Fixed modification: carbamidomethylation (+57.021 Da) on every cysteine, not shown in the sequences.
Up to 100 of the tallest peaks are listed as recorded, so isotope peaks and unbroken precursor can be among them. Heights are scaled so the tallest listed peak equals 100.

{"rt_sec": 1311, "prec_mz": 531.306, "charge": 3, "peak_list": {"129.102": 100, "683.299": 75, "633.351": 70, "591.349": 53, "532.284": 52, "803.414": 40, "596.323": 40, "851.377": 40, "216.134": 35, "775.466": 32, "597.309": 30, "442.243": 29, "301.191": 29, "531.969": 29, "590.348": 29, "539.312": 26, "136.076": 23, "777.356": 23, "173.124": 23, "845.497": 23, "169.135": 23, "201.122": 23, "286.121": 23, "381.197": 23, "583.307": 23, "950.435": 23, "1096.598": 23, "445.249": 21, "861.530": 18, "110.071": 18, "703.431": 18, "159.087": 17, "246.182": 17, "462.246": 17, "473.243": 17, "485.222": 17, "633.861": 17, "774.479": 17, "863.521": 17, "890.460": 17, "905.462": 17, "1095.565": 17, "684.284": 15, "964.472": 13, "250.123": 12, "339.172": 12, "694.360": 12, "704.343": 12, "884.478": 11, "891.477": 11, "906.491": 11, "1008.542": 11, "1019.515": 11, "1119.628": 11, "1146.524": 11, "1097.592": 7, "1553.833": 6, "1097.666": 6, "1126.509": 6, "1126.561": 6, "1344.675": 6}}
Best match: LSKPASYAAIKESVK (0.90)
Share of listed intensity explained: 22%
Protein: Glyceraldehyde-3-phosphate dehydrogenase (gapdhs, A0A8C1M2M0)
Protein positions: 249-263
Protein's organism: Cyprinus carpio
Observed mass: 1590.896 Da
Assignments:
246.182 → y2+
462.246 → y4+
590.348 → y5+
703.431 → y6+
774.479 → y7+
845.497 → y8+
201.122 → b2+
445.249 → b9++
129.102 → y1-H2O+
173.124 → a2+
136.076 → immonium Y

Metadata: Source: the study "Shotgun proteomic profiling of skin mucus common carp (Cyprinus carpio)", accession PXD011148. Sample organism: Cyprinus carpio. The sample: material: skin mucus; treatment: non-exposed control; group: non-exposed control. Digested with trypsin. Source instrument: TripleTOF 5600.